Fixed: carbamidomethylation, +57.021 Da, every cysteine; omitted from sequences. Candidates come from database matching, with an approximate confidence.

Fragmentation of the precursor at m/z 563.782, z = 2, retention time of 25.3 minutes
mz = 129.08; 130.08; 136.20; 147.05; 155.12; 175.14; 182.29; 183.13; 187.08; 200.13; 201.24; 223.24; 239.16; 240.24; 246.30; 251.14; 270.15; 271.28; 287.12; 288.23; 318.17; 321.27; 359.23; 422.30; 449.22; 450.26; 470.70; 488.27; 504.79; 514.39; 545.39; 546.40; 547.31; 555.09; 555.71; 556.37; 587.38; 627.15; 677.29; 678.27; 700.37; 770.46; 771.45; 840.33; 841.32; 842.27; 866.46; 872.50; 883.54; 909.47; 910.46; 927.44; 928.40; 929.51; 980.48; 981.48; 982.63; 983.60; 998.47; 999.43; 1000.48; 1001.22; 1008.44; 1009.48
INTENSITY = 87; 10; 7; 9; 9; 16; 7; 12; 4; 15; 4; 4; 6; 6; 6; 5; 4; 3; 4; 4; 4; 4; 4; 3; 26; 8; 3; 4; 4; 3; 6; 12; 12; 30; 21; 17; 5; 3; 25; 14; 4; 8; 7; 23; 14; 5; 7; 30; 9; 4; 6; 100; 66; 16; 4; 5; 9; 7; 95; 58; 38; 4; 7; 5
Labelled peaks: no ion series assigned
Match: unknown
Observed mass: 1125.549 Da

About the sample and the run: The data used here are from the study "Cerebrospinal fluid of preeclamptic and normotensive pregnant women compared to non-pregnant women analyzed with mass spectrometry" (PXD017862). Taxon: Homo sapiens. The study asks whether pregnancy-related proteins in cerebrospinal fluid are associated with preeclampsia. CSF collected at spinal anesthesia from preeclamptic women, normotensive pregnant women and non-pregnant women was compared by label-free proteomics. The sample: material: cerebrospinal fluid. Digestion enzyme: trypsin. Which instrument and fragmentation? Orbitrap Fusion Lumos and HCD. Fragment m/z values are accurate only to about 0.5.